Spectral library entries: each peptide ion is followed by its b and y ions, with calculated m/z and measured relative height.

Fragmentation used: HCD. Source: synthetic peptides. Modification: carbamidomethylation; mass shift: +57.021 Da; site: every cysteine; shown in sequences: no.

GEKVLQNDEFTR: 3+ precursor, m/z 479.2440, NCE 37
mz:175.119 int:48 "y1";
mz:187.071 int:15 "b2";
mz:212.121 int:2 "y3++";
mz:264.163 int:1 "b5++";
mz:276.167 int:54 "y2";
mz:315.166 int:14 "b3";
mz:385.214 int:1 "b7++";
mz:414.235 int:53 "b4";
mz:423.235 int:100 "y3";
mz:442.727 int:1 "b8++";
mz:507.249 int:2 "b9++";
mz:527.319 int:24 "b5";
mz:552.278 int:60 "y4";
mz:625.330 int:2 "y10++";
mz:655.377 int:5 "b6";
mz:667.305 int:30 "y5";
mz:769.420 int:1 "b7";
mz:781.348 int:26 "y6";
mz:884.447 int:1 "b8";
mz:909.406 int:3 "y7";
mz:1022.490 int:5 "y8";
mz:1121.559 int:1 "y9"

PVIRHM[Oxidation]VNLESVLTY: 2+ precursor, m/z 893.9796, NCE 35
mz:182.081 int:62 "y1";
mz:197.128 int:24 "b2";
mz:283.129 int:30 "y2";
mz:310.213 int:9 "b3";
mz:425.242 int:12 "b7++";
mz:466.314 int:15 "b4";
mz:482.263 int:98 "b8++";
mz:538.805 int:52 "b9++";
mz:603.327 int:92 "b10++";
mz:646.843 int:100 "b11++";
mz:696.377 int:12 "b12++";
mz:750.408 int:10 "b6";
mz:849.476 int:12 "b7";
mz:963.519 int:10 "b8";
mz:1205.646 int:11 "b10"

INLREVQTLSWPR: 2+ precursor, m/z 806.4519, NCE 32
mz:175.119 int:97 "y1";
mz:228.134 int:40 "b2";
mz:272.172 int:67 "y2";
mz:497.319 int:39 "b4";
mz:853.489 int:35 "b7";
mz:887.473 int:42 "y7";
mz:986.542 int:58 "y8";
mz:1115.584 int:66 "y9";
mz:1154.653 int:54 "b10";
mz:1340.732 int:100 "b11"

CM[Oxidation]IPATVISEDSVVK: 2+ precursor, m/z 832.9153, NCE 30
mz:147.113 int:2 "y1";
mz:246.181 int:2 "y2";
mz:308.073 int:93 "b2";
mz:421.157 int:41 "b3";
mz:432.282 int:3 "y4";
mz:547.309 int:1 "y5";
mz:622.840 int:8 "y12++";
mz:679.382 int:5 "y13++";
mz:763.383 int:11 "y7";
mz:789.363 int:2 "b7";
mz:876.467 int:11 "y8";
mz:902.447 int:1 "b8";
mz:975.536 int:7 "y9";
mz:1076.583 int:9 "y10";
mz:1147.620 int:5 "y11";
mz:1244.673 int:100 "y12";
mz:1357.757 int:10 "y13"

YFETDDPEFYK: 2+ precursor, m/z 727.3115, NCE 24
mz:147.113 int:6 "y1";
mz:310.176 int:11 "y2";
mz:311.139 int:72 "b2";
mz:342.174 int:1 "y5++";
mz:440.182 int:20 "b3";
mz:457.201 int:1 "y7++";
mz:457.245 int:8 "y3";
mz:507.724 int:1 "y8++";
mz:541.229 int:5 "b4";
mz:572.246 int:2 "y9++";
mz:586.287 int:1 "y4";
mz:645.780 int:9 "y10++";
mz:656.256 int:4 "b5";
mz:683.340 int:49 "y5";
mz:771.283 int:5 "b6";
mz:798.367 int:15 "y6";
mz:868.336 int:1 "b7";
mz:913.394 int:22 "y7";
mz:997.379 int:4 "b8";
mz:1014.441 int:59 "y8";
mz:1143.484 int:100 "y9";
mz:1290.552 int:14 "y10";
mz:1307.510 int:1 "b10"

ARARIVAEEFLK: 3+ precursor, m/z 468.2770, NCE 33
mz:147.113 int:22 "y1";
mz:228.146 int:3 "b2";
mz:260.197 int:5 "y2";
mz:334.222 int:1 "b6++";
mz:369.740 int:2 "b7++";
mz:407.265 int:2 "y3";
mz:434.262 int:16 "b8++";
mz:498.783 int:100 "b9++";
mz:536.308 int:1 "y4";
mz:572.317 int:51 "b10++";
mz:588.343 int:1 "y10++";
mz:628.859 int:14 "b11++";
mz:665.350 int:1 "y5";
mz:736.388 int:3 "y6";
mz:835.456 int:1 "y7";
mz:867.516 int:1 "b8";
mz:996.559 int:4 "b9";
mz:1143.627 int:2 "b10"

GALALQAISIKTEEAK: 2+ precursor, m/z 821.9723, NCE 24
mz:147.113 int:25 "y1";
mz:218.150 int:39 "y2";
mz:242.150 int:45 "b3";
mz:313.187 int:97 "b4";
mz:347.193 int:10 "y3";
mz:426.271 int:46 "b5";
mz:476.235 int:8 "y4";
mz:554.330 int:20 "b6";
mz:577.283 int:26 "y5";
mz:609.340 int:28 "y11++";
mz:625.367 int:45 "b7";
mz:665.882 int:50 "y12++";
mz:701.401 int:49 "y13++";
mz:705.378 int:35 "y6";
mz:713.401 int:5 "b14++";
mz:738.451 int:28 "b8";
mz:757.943 int:32 "y14++";
mz:818.462 int:24 "y7";
mz:825.483 int:11 "b9";
mz:905.494 int:100 "y8";
mz:938.567 int:7 "b10";
mz:1018.578 int:73 "y9";
mz:1089.615 int:93 "y10";
mz:1167.710 int:3 "b12";
mz:1217.674 int:84 "y11";
mz:1296.752 int:7 "b13";
mz:1330.758 int:33 "y12";
mz:1401.795 int:10 "y13";
mz:1425.795 int:24 "b14";
mz:1496.832 int:11 "b15"